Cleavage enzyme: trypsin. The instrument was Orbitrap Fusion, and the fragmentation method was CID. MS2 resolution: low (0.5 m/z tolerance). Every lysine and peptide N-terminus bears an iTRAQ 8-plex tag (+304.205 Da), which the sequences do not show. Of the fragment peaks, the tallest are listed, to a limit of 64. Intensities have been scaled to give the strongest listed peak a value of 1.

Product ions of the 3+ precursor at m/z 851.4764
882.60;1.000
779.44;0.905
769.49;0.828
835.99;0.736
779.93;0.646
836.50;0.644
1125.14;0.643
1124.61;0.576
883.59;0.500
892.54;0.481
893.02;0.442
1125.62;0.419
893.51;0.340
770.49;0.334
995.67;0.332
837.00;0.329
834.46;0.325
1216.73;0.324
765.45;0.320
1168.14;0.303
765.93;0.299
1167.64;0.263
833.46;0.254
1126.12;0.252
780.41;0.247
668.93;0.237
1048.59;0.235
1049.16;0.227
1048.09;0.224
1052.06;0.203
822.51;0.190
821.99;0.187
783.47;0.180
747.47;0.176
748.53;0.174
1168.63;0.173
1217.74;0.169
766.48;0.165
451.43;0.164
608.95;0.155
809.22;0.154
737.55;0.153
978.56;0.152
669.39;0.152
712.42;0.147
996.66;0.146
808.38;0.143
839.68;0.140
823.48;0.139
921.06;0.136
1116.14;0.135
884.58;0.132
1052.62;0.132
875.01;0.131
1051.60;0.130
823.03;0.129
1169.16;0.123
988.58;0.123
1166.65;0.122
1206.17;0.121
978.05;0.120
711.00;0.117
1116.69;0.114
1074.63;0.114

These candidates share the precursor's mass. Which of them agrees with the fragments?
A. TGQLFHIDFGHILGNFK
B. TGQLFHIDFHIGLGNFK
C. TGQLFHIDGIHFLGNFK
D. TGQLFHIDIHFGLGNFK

TGQLFHIDFGHILGNFK (A). b and y ions matched in the spectrum: 16 for A, 14 for B, 14 for C and 13 for D.

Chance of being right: 0.99
Peak assignments:
451.43  y1
608.95  b8++
668.93  y9++
711.00  b10++
712.42  y3
769.49  y4
770.49  y4 isotope
779.44  b11++
833.46  b5-H2O
835.99  b12++
882.60  y5
883.59  y5 isotope
892.54  b13++
921.06  b14++
978.05  b15++
988.58  b6
995.67  y6
996.66  y6 isotope
1052.06  b16++
1216.73  b8
1217.74  b8 isotope